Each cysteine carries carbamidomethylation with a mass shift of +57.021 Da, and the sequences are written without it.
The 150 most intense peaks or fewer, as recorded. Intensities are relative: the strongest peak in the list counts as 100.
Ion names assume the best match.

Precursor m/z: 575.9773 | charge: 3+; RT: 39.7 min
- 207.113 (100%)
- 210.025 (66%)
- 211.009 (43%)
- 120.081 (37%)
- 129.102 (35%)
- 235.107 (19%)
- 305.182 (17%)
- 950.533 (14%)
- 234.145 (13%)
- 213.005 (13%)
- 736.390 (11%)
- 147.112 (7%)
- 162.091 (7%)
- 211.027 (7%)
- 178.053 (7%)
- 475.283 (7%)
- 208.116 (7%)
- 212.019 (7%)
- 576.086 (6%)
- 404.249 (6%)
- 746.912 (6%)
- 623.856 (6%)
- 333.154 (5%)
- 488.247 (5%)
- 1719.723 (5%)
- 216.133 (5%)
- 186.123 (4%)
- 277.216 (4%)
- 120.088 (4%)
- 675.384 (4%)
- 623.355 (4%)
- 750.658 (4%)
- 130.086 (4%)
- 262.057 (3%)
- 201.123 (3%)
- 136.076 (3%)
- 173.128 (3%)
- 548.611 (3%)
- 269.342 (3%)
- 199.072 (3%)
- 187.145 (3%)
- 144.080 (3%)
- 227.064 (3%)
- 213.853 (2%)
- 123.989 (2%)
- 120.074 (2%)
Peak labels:
| m/z | ion |
|---|---|
| 207.113 | a2 |
| 120.081 | immonium F |
| 129.102 | y1-H2O |
| 235.107 | b2 |
| 305.182 | y3 |
| 950.533 | y9 |
| 234.145 | y2 |
| 736.390 | y7 |
| 147.112 | y1 |
| 475.283 | y5 |
| 208.116 | a2 M+1 |
| 404.249 | y4 |
| 623.856 | y12-H2O 2+ M+1 |
| 333.154 | int NFA |
| 216.133 | y2-H2O |
| 186.123 | int GK |
| 623.355 | y12-H2O 2+ |
| 130.086 | y1-NH3 |
Interpretation: SFLDQGKTLNFAVASK, 99%
PTMs: none | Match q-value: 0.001 | Protein: Protein disulfide-isomerase (pdia3, D0QEL0) | Order not shown by the fragments: S1-F2, L3-K7, T8-L9, N10-F11

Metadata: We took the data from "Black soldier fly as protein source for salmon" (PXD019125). Sampled organism(s): Salmo salar. Conditions of this sample: material: skin mucus; time: 7 weeks of feeding. The peptides come from proteins digested with trypsin. Acquired on Q Exactive with HCD.